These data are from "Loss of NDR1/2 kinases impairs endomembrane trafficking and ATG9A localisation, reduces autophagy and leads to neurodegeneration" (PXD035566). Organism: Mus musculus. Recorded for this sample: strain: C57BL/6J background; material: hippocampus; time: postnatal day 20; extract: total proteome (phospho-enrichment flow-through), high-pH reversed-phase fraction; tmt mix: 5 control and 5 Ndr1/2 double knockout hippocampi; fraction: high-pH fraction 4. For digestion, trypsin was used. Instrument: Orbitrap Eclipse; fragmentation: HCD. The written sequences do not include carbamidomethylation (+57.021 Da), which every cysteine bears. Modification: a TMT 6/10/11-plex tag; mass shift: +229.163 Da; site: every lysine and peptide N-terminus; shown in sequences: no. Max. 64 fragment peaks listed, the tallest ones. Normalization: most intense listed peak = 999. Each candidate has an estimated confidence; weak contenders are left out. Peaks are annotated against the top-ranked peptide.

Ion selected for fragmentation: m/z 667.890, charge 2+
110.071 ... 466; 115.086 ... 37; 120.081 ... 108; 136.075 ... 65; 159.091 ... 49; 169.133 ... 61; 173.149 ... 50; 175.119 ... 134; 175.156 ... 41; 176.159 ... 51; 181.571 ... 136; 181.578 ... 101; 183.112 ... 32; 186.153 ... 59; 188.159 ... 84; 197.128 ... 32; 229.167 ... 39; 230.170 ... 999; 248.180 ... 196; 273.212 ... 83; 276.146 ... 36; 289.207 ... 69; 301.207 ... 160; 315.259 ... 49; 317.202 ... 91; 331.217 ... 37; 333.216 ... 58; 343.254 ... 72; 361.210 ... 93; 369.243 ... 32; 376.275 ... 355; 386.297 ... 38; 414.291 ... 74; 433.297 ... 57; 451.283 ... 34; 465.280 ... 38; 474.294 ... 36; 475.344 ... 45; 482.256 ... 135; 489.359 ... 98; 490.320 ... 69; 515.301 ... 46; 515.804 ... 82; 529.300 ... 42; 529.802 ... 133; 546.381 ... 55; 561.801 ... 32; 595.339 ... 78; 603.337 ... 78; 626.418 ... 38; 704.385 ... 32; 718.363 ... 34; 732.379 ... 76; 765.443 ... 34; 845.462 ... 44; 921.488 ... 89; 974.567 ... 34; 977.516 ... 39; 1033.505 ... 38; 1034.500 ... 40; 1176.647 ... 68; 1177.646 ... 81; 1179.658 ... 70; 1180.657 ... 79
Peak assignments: tag ion = 230.17, a1 = 333.22, b1 = 361.21, y1 = 376.28, b2 = 474.29, y2 = 490.32, b3 = 603.34, a4 = 704.39, b4 = 732.38, b5 = 845.46, y6 = 974.57
Assignment: MLEELNK
Estimated probability: 90%
Other candidates: none found
Calculated monoisotopic mass: 1333.7681 Da
Backbone bonds with an ion: 6 of 6
From protein: Death-inducer obliterator 1 (Dido1, Q8C9B9)
Position in protein: 1470-1476
Taxon: Mus musculus
Order taken from the database: none